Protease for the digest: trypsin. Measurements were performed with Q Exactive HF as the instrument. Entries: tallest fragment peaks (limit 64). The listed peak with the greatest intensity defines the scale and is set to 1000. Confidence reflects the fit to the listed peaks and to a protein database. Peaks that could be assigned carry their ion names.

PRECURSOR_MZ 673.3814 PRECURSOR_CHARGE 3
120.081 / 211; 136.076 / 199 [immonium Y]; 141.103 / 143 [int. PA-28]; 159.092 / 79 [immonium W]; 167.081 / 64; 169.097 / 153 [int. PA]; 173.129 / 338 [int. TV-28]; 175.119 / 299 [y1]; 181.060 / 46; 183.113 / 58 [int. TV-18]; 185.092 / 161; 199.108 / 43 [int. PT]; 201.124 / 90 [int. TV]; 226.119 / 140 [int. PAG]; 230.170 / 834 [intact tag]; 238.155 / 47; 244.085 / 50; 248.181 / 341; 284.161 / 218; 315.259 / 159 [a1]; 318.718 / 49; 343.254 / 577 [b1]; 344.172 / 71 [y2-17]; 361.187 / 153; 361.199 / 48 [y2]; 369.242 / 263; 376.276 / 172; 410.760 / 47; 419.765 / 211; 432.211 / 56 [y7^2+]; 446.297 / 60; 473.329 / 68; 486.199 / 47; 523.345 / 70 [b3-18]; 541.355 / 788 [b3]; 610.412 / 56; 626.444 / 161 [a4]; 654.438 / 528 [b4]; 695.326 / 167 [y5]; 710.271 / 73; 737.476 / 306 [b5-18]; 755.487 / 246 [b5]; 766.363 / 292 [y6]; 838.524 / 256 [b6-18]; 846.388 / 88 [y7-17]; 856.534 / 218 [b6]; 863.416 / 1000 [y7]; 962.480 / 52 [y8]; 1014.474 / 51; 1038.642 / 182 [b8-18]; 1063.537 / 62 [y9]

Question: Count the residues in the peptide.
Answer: A total of 16 residues.

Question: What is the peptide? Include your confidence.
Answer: (tmt)-LPTITTVTVPAGYNWR
P(correct): 0.99
Other possibilities: -

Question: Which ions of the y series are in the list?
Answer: y1, y2, y5, y6, y7, y8 and y9.

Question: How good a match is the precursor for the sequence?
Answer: Error +1.2 ppm vs. calculated m/z 673.3806.

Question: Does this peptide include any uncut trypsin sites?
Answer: There are none.